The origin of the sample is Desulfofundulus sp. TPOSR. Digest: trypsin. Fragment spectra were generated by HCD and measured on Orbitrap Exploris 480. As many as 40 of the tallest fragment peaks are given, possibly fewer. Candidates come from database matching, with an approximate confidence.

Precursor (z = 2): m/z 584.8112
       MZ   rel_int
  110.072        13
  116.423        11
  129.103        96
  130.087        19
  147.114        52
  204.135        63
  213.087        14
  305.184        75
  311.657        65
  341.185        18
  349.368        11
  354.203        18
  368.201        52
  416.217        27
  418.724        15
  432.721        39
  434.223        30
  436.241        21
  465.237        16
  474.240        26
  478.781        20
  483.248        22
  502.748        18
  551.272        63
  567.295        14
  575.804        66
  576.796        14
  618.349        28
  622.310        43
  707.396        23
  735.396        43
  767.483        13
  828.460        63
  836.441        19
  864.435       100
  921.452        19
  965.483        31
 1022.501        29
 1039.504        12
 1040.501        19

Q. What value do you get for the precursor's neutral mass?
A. Neutral mass = 2 × (m/z − 1.00728) = 1167.608 Da.

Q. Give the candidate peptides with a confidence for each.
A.
1. RAAHDALEASK: firm, 99%

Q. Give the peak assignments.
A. 110.072 = immonium H, 129.103 = y1-H2O, 130.087 = y1-NH3, 147.114 = y1, 305.184 = y3, 311.657 = b6^2, 368.201 = b7^2, 416.217 = y4-H2O, 432.721 = b8^2, 434.223 = y4, 436.241 = b4, 502.748 = b10-H2O^2, 551.272 = b5, 575.804 = prec-H2O^2, 618.349 = y6, 622.310 = b6, 707.396 = a7, 735.396 = b7, 836.441 = a8, 864.435 = b8, 1022.501 = b10